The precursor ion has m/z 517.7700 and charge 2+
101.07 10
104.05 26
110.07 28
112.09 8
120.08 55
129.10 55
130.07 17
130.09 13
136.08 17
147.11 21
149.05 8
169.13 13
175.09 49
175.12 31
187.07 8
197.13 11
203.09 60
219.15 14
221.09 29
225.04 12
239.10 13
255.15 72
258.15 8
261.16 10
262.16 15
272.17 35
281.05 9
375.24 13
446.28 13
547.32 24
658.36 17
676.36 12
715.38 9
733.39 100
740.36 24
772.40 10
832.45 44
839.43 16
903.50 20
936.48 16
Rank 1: MAVGETALSR
ID confidence: confident
Intensity explained: 44%
Protein's organism: Saccharomyces cerevisiae
Precursor neutral mass: 1033.525 Da
Termini: one end was not made by the enzyme
What each peak is: y1 +R (175.12); y3 +LS (375.24); y5 +TA (547.32); y6 +E (676.36); y7 +G (733.39); y8 +V (832.45); y9 +A (903.50); b2 +MA (203.09); y6-H2O (658.36); y7-H2O (715.38); a2 (175.09); int(GE) (187.07); imm(M) (104.05); imm(R-NH3) (112.09)

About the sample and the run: The sample under study is from Saccharomyces cerevisiae. Sample details: material: mitochondria; genotype: wild type; method: Orbitrap Exploris 480, DDA positive mode. Proteins were digested with trypsin. Acquired with HCD fragmentation.